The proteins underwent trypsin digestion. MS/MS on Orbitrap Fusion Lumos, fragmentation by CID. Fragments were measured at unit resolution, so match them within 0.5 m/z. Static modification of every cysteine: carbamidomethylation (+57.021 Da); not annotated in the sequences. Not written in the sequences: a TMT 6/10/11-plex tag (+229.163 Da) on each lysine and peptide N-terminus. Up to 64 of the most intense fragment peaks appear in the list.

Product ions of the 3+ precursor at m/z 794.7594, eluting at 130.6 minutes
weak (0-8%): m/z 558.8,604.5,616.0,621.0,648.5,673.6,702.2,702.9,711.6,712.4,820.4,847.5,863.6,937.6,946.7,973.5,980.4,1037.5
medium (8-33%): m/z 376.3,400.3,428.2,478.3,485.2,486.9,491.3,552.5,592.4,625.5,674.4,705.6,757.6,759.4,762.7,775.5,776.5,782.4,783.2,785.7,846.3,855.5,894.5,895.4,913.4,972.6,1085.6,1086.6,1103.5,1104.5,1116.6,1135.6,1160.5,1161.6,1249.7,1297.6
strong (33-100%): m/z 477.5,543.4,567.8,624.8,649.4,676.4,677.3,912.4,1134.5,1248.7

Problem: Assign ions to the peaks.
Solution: 376.3 is y1, 491.3 is y2, 604.5 is y3, 820.4 is y5, 980.4 is y6, 1037.5 is y7, 1134.5 is y8, 567.8 is y8++, 1297.6 is y9, 649.4 is y9++, 972.6 is b8, 486.9 is b8++, 1085.6 is b9, 543.4 is b9++, 1248.7 is b10, 624.8 is b10++, 673.6 is b11++, 782.4 is b13++, 946.7 is b16++, 1116.6 is y8-H2O, 855.5 is b7-H2O, 616.0 is b10-H2O++, 937.6 is b16-H2O++, 973.5 is b8 isotope, 1086.6 is b9 isotope, 1135.6 is y8 isotope, 1249.7 is b10 isotope

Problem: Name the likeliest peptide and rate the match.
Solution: {"SLDGLASVLYPGCDTLDK": "high"}

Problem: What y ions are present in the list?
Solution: y1, y2, y3, y5, y6, y7, y8 and y9.

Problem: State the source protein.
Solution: Fatty acid CoA ligase Acsl3 (ACSL3, O95573), residues 73 to 90.

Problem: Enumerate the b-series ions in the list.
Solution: b8, b9, b10, b11, b13 and b16.

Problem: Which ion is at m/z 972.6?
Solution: m/z 972.6 is assigned as b8, that is, the first 8 residues (SLDGLASV), charge 1+.